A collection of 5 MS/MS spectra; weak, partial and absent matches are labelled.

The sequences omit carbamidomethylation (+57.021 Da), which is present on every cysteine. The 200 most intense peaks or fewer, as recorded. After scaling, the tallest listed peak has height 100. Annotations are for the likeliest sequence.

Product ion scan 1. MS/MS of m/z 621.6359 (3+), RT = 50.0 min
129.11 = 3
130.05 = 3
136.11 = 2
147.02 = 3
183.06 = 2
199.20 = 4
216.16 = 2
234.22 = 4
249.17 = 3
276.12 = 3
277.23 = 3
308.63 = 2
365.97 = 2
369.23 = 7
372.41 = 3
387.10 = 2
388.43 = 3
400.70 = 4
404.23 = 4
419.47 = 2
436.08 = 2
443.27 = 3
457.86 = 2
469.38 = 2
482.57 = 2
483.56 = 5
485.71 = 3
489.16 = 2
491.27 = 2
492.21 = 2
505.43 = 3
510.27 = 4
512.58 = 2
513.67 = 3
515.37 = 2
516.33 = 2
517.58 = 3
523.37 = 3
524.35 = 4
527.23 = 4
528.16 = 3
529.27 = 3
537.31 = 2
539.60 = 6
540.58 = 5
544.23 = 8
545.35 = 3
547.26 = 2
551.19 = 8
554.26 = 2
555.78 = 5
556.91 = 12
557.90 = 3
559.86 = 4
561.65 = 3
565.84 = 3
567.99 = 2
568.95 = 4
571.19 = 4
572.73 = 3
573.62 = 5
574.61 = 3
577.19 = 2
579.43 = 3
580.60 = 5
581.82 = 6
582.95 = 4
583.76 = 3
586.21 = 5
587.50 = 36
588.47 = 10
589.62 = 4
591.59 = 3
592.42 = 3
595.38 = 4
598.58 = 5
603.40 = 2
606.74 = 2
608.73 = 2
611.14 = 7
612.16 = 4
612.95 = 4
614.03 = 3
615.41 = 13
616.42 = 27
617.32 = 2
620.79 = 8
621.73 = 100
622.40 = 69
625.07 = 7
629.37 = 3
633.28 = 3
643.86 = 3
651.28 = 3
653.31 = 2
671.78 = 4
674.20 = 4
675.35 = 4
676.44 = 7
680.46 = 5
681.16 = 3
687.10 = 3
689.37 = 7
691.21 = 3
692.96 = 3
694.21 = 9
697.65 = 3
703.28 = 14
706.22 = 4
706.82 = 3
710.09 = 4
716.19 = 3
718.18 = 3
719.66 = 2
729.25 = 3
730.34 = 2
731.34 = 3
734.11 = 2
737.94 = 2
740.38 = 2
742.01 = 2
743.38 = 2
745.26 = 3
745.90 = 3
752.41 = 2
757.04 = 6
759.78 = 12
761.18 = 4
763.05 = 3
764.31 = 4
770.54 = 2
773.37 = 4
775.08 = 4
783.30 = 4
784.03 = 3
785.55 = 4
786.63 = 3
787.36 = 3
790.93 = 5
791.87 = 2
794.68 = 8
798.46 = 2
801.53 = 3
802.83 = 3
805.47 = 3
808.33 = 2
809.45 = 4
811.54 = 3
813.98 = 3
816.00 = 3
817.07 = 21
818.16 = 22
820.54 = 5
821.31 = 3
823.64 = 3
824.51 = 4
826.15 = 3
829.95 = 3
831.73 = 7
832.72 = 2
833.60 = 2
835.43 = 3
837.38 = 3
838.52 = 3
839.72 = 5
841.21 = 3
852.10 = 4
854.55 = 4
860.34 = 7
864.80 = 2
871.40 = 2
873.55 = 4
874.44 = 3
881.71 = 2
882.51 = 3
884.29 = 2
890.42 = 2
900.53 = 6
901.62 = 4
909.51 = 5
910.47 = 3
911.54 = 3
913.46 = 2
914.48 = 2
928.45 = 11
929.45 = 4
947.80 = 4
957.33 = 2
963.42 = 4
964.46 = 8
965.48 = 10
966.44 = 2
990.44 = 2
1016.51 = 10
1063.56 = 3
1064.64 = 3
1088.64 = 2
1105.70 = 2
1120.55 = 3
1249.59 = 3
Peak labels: 136.11 = imm(Y), 147.02 = y1, 276.12 = y2, 372.41 = b6++, 615.41 = y5, 625.07 = b11++, 629.37 = y11++, 694.21 = y12-H2O++ or y12-NH3++, 703.28 = y12++, 743.38 = b6, 759.78 = y13++, 794.68 = b14++, 817.07 = y14++, 900.53 = y8, 901.62 = y8 isotope, 963.42 = b8, 1063.56 = y9, 1120.55 = y10
ID: TKDNFHGYN[Deamidated]GIPIEEK
How sure: near certain
Molecular formula: C83H123N21O28
Calculated monoisotopic mass: 1861.8846 Da
Cleavages seen: 10 of 15
Precursor neutral mass: 1861.886 Da

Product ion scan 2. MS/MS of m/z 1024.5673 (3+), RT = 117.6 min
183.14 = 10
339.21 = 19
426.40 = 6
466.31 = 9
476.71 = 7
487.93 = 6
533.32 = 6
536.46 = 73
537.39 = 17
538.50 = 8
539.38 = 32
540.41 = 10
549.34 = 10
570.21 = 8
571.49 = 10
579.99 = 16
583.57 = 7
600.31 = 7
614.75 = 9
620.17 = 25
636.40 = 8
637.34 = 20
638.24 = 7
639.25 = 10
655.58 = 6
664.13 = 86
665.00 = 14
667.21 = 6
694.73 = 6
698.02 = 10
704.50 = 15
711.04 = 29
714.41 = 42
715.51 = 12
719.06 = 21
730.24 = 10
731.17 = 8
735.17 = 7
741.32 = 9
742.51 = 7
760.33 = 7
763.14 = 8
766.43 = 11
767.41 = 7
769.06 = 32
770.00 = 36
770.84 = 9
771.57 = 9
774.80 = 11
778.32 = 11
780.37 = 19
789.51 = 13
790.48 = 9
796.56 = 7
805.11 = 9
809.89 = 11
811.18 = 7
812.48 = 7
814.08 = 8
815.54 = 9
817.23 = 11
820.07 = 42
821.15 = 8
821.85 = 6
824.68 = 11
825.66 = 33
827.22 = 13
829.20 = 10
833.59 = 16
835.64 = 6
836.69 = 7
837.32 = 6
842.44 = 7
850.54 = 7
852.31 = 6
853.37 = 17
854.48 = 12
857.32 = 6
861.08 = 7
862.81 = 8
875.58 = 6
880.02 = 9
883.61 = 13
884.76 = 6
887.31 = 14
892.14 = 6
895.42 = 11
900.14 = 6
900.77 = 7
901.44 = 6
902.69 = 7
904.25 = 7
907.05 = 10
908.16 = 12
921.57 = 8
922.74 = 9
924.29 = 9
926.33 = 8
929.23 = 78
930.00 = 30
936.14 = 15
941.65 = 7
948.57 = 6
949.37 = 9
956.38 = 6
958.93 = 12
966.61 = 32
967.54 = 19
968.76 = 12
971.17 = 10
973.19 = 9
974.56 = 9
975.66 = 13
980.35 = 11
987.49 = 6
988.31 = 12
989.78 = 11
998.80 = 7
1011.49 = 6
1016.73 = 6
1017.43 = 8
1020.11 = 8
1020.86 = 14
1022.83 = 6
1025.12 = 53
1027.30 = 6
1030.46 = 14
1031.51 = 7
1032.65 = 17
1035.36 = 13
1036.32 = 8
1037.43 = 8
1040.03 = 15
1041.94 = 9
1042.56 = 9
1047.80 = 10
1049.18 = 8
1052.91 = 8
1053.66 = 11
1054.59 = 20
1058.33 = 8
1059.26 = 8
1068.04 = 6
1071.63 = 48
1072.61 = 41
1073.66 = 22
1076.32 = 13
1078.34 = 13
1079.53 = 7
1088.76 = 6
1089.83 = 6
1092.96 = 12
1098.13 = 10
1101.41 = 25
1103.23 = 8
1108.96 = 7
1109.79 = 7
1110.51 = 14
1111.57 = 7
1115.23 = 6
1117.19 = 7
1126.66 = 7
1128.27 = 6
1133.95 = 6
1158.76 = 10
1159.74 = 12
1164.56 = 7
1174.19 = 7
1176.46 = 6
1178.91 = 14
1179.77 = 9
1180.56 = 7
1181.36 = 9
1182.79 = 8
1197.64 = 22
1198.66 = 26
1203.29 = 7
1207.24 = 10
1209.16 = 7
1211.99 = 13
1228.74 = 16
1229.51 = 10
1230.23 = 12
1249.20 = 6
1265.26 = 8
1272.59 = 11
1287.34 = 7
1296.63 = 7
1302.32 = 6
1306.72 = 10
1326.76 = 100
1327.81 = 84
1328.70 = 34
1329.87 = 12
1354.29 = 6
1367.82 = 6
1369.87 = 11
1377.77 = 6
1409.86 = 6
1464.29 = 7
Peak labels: 536.46 = y10++, 539.38 = y5, 540.41 = y5 isotope, 664.13 = y13++, 766.43 = b7, 767.41 = b7 isotope, 769.06 = y15++, 817.23 = b16++, 853.37 = b8, 966.61 = b9, 967.54 = b9 isotope, 974.56 = y9, 1054.59 = y10-NH3, 1071.63 = y10, 1072.61 = y10 isotope, 1098.13 = b22++, 1110.51 = b11 or y22++, 1158.76 = y11, 1197.64 = b12, 1326.76 = y13, 1327.81 = y13 isotope
ID: ILEGPQQSLSGSPLQPIPASPPPQIPPGLR
How sure: near certain
Molecular formula: C139H227N37O41
Calculated monoisotopic mass: 3070.6815 Da
Cleavages seen: 12 of 29
Precursor neutral mass: 3070.680 Da

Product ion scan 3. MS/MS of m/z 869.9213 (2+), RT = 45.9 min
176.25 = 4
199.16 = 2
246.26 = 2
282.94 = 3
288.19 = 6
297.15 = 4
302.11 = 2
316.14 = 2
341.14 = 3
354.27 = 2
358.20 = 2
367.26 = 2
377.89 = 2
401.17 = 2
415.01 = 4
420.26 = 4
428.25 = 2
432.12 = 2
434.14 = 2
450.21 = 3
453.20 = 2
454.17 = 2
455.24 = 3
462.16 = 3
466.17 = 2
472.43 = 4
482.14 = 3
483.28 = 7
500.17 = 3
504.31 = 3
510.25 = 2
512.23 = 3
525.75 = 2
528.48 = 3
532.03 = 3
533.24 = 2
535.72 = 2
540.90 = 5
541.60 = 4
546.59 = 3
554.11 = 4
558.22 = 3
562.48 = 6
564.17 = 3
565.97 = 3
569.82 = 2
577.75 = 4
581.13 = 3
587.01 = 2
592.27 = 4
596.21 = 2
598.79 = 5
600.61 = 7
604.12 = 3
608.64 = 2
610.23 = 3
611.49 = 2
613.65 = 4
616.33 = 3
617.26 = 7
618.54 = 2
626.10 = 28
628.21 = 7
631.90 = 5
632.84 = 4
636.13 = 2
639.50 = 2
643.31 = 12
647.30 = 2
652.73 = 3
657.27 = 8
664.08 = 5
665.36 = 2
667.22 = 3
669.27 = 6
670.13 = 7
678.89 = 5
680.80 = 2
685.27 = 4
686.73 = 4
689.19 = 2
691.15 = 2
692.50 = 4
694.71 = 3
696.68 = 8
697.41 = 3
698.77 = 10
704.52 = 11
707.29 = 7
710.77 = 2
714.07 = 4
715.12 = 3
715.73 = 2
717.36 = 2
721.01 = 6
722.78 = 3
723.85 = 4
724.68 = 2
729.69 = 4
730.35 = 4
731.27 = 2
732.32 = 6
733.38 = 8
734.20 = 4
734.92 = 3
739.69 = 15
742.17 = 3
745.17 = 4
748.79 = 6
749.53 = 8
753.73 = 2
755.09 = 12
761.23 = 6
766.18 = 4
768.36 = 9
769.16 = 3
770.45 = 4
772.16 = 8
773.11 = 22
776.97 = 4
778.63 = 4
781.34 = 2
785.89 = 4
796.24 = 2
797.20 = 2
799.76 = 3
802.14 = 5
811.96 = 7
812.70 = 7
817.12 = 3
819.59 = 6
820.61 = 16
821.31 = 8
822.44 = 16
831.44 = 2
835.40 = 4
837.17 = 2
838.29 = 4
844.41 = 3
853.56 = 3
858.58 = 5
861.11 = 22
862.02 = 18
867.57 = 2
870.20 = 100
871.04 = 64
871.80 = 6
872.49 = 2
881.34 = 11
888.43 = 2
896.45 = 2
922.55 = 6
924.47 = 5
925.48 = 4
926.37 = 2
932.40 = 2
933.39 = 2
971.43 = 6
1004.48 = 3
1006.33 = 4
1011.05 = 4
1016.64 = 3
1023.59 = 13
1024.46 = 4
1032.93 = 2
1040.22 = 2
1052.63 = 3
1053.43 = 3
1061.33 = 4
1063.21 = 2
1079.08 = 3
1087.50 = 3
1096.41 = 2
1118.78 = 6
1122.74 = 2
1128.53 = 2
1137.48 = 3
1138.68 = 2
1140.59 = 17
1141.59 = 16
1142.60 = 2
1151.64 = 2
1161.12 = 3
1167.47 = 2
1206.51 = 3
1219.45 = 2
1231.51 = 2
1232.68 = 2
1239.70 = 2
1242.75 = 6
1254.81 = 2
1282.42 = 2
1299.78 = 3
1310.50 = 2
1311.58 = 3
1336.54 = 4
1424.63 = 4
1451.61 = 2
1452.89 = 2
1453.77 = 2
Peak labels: 288.19 = y2, 297.15 = b3-H2O, 401.17 = a4, 482.14 = b5-H2O, 483.28 = b5-NH3, 500.17 = b5, 768.36 = y6, 861.11 = parent-H2O++, 867.57 = y7, 872.49 = b9, 924.47 = y8, 925.48 = y8 isotope, 971.43 = b10, 1140.59 = y10, 1239.70 = y11, 1336.54 = b13, 1424.63 = y13, 1451.61 = b14
ID: ENANAVSEGVVHEDLR
How sure: near certain
Molecular formula: C71H115N23O28
Calculated monoisotopic mass: 1737.8282 Da
Cleavages seen: 8 of 15
Precursor neutral mass: 1737.828 Da

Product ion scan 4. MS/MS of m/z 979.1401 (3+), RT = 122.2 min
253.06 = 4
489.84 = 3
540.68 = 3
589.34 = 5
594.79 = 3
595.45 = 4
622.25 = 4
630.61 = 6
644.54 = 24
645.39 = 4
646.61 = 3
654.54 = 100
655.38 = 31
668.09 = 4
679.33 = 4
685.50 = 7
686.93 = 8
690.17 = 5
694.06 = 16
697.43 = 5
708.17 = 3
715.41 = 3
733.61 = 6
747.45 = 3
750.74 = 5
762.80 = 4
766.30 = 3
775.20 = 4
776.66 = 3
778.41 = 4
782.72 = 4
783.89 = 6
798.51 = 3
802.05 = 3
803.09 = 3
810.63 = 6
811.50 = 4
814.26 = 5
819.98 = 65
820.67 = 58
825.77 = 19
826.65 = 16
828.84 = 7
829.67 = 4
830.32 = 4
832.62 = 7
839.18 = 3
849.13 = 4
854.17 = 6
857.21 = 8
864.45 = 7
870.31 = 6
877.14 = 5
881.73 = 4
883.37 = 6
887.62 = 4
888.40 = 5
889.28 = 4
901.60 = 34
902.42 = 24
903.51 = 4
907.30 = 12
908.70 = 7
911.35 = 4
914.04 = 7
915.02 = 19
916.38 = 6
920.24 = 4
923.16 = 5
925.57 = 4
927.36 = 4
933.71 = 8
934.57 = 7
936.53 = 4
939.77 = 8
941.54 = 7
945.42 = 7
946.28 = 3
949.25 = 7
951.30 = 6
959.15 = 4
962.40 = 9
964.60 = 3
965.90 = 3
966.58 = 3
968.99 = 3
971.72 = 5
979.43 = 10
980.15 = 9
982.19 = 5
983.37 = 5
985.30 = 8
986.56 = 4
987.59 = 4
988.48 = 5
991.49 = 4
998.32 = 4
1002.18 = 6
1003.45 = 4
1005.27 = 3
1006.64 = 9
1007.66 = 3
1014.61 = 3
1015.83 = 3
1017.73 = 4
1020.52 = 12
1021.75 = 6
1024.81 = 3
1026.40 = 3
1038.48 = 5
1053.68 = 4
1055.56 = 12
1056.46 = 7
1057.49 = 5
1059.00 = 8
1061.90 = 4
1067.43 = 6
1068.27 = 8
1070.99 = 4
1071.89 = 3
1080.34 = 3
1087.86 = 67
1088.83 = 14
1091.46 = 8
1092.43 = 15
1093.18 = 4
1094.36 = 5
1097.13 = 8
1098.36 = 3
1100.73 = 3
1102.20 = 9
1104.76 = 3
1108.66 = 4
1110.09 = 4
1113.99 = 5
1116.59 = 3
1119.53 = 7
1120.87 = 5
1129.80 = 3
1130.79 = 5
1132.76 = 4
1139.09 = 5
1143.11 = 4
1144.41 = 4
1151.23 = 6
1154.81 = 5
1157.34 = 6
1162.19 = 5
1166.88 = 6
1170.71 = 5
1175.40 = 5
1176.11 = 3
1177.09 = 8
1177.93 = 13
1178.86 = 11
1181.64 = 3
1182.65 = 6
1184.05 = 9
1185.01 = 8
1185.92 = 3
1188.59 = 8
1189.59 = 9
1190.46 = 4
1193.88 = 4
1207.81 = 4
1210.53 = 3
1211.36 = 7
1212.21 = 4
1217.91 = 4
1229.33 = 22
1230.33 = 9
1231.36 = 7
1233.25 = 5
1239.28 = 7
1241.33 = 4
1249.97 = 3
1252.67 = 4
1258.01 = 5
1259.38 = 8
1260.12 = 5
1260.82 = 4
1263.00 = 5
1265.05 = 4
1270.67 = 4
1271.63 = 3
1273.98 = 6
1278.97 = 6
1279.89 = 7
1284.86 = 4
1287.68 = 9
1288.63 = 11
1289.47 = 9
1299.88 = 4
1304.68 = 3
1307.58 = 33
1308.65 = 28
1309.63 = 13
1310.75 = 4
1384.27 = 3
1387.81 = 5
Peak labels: 253.06 = y2, 644.54 = b13++, 654.54 = y12++, 694.06 = b14++, 1020.52 = b10, 1210.53 = y11, 1287.68 = b13, 1307.58 = y12, 1308.65 = y12 isotope
ID: AFGPSETNESPAVVLEPPVVSMEVSEPH
How sure: likely
Precursor neutral mass: 2934.398 Da

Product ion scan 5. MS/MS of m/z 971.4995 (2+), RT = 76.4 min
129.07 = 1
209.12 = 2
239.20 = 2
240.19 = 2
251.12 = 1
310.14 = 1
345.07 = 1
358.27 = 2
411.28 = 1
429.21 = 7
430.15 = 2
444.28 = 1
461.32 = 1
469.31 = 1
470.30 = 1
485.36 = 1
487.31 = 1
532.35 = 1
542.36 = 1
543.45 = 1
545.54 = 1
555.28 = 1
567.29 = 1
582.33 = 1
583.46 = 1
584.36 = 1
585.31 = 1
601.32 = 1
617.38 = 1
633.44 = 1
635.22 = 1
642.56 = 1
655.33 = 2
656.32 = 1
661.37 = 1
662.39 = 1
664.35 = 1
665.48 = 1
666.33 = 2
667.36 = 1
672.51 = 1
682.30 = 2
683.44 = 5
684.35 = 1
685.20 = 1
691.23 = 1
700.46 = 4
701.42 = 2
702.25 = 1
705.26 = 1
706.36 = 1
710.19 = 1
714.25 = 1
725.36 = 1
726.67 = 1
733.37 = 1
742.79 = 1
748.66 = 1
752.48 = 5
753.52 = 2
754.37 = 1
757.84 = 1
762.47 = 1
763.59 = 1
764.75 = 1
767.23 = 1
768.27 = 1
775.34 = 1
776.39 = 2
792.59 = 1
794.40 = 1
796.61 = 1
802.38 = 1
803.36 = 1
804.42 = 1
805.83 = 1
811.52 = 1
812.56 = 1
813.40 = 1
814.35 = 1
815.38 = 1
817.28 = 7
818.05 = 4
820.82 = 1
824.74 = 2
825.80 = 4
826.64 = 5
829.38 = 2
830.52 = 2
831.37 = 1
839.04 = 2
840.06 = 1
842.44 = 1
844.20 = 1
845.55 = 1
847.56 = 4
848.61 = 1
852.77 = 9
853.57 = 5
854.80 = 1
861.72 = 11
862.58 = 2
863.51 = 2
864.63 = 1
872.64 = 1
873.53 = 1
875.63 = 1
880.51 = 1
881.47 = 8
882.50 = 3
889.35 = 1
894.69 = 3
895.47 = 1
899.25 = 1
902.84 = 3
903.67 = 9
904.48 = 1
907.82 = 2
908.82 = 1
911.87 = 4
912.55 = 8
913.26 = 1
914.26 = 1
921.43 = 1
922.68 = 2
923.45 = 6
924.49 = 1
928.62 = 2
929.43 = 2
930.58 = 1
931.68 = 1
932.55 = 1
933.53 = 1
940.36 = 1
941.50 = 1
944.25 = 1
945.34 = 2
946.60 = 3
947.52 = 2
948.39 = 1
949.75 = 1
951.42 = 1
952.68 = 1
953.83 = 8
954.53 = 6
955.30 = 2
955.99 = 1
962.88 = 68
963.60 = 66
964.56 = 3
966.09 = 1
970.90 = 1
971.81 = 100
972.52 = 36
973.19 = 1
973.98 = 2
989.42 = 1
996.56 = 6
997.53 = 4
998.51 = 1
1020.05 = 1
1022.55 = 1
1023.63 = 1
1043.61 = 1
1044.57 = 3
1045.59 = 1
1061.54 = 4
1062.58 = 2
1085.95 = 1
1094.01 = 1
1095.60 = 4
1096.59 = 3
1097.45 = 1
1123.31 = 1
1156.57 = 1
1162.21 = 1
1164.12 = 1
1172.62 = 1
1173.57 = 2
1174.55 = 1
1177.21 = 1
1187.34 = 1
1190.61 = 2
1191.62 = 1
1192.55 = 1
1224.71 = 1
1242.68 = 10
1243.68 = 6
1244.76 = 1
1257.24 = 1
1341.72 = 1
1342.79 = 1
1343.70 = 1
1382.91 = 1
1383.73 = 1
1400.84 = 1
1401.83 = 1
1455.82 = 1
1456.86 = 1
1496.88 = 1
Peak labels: 239.20 = b2-H2O, 358.27 = b3, 429.21 = y4, 430.15 = y4 isotope, 542.36 = y5, 543.45 = y5 isotope, 655.33 = y6, 656.32 = y6 isotope, 682.30 = b6-H2O, 683.44 = b6-NH3, 684.35 = b6-NH3 isotope, 700.46 = b6, 752.48 = y7, 753.52 = y7 isotope, 829.38 = b7-H2O, 830.52 = b7-NH3, 831.37 = b7-NH3 isotope, 847.56 = b7, 848.61 = b7 isotope, 852.77 = b15-H2O++ or b15-NH3++, 861.72 = b15++, 863.51 = y8-H2O, 864.63 = y8-H2O isotope, 881.47 = y8, 882.50 = y8 isotope, 928.62 = b8-H2O, 929.43 = b8-NH3, 930.58 = b8-NH3 isotope, 946.60 = b8, 947.52 = b8 isotope, 962.88 = parent-H2O++, 996.56 = y9, 997.53 = y9 isotope, 1044.57 = b9-NH3, 1045.59 = b9-NH3 isotope, 1061.54 = b9, 1062.58 = b9 isotope, 1095.60 = y10, 1096.59 = y10 isotope, 1173.57 = b10-NH3, 1174.55 = b10-NH3 isotope, 1190.61 = b10, 1191.62 = b10 isotope, 1242.68 = y11, 1243.68 = y11 isotope
ID: QKTENVFVDEPLIHATT
How sure: near certain
Molecular formula: C86H136N22O29
Calculated monoisotopic mass: 1940.9844 Da
Cleavages seen: 10 of 16
Precursor neutral mass: 1940.984 Da

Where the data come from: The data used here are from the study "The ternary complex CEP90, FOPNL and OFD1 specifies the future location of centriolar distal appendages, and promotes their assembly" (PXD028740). Taxon: Homo sapiens. Protease: trypsin. Instrument and fragmentation method: Orbitrap Fusion, CID. Fragment m/z values are accurate only to about 0.5.